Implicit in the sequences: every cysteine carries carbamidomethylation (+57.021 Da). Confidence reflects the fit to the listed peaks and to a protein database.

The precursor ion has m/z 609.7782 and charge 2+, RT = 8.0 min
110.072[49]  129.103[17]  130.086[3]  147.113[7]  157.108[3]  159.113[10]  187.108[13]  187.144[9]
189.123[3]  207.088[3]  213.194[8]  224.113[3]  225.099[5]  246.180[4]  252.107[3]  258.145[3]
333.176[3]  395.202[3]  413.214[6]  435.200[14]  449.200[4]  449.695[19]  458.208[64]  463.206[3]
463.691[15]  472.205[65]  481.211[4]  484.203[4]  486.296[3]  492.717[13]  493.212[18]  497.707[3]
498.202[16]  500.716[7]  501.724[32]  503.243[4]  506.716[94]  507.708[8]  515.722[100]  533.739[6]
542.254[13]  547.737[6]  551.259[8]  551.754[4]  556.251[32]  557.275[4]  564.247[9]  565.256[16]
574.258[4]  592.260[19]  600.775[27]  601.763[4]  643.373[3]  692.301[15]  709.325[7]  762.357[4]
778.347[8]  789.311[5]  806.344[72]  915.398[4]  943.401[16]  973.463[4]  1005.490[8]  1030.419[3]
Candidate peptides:
1. RYDEQNHSVA | very strong
Error: -0.5 ppm
Matched intensity: 62%
Bond coverage: 7 of 9
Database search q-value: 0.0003
Source protein: Uncharacterized protein isoform X1 (LOC100330485, A0A8M9PY66)
Protein positions: 144-153
Taxon: Danio rerio
Stretches of unproven order: R1-D3
Fragment matches:
| m/z | ion |
|---|---|
| 110.072 | H immonium |
| 159.113 | SV-CO internal |
| 187.108 | SV internal |
| 189.123 | y2 |
| 207.088 | HS-H2O internal |
| 224.113 | NH-CO internal |
| 225.099 | HS internal |
| 252.107 | NH internal |
| 258.145 | y3-H2O |
| 395.202 | y4-H2O |
| 413.214 | y4 |
| 435.200 | b3 |
| 463.691 | b7-NH3²⁺ |
| 472.205 | b7²⁺ |
| 506.716 | b8-H2O²⁺ |
| 515.722 | b8²⁺ |
| 556.251 | b9-H2O²⁺ |
| 564.247 | b4 |
| 565.256 | b9²⁺ |
| 600.775 | prec-H2O²⁺ |
| 692.301 | b5 |
| 778.347 | a6 |
| 789.311 | b6-NH3 |
| 806.344 | b6 |
| 943.401 | b7 |

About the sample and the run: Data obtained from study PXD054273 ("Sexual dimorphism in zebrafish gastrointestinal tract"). The material is from Danio rerio. Sample details: material: gastrointestinal tract. Enzymatic digestion was performed using trypsin. MS/MS on Q Exactive HF, fragmentation by HCD.